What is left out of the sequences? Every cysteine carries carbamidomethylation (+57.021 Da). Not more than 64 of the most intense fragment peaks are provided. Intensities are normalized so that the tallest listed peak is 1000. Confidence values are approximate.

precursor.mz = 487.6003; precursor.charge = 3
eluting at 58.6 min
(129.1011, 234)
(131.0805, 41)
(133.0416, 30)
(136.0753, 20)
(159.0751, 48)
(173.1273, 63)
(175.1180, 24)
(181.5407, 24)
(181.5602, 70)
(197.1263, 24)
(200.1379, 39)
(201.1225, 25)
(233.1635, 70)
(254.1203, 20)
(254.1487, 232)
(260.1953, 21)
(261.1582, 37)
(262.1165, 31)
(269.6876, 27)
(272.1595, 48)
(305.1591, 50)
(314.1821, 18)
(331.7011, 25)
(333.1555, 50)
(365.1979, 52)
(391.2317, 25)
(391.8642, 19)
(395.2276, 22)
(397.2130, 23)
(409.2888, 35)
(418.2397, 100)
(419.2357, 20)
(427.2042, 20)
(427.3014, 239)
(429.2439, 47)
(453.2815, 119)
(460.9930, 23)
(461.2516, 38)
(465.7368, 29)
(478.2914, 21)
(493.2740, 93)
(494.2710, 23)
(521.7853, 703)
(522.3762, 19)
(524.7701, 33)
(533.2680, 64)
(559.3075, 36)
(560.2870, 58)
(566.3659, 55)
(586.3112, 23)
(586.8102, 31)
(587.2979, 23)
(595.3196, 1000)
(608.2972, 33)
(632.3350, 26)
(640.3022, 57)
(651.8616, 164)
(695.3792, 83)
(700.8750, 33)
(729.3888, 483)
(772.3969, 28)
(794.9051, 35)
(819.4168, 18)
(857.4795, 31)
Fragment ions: {"y1+ +R": 175.1180, "y4+ +TAA": 418.2397, "y6+ +VD": 632.3350, "y7+ +P": 729.3888, "y7++": 365.1979, "y8+ +K": 857.4795, "y8++": 429.2439, "y10++ +GA": 493.2740, "y11++ +G": 521.7853, "y12++ +F": 595.3196, "y12+++": 397.2130, "y13++ +I": 651.8616, "y14++ +S": 695.3792, "b2+ +AS": 159.0751, "b3+ +I": 272.1595, "b6+ +FGG": 533.2680, "y12-H2O++": 586.3112, "y12-NH3++": 586.8102, "b3-H2O+": 254.1487, "a2+": 131.0805, "int(SI-CO)": 173.1273, "int(PV)": 197.1263, "int(AK)": 200.1379, "int(SI)": 201.1225, "int(IF-CO)": 233.1635, "int(IF)": 261.1582, "int(FGG)": 262.1165, "int(GGAK)": 314.1821, "int(FGGA)": 333.1555}
Possible peptides:
1. ASIFGGAKPVDTAAR (secure, 99%)
Modifications: none
Chemical formula: C64H105N19O20
Mass error: +0.5 ppm
Bonds covered: 11 of 14
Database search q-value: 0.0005
Taxon: Mus musculus
Cleavage: one end was not made by the enzyme
Residues the ladder does not order: V10-D11, T12-A14

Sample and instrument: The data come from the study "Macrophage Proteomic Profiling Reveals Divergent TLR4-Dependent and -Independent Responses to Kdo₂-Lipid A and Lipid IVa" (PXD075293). This one is from Mus musculus. Recorded for this sample: strain: immortalized bone-marrow-derived macrophages (iBMDM); material: cells; genotype: wild type; treatment: Pam3CSK4 priming then transfected Kdo2-lipid A (double stimulation); time: 6 h priming then 24 h transfection. The digesting enzyme was trypsin. Instrument and fragmentation method: LTQ Orbitrap Elite, HCD.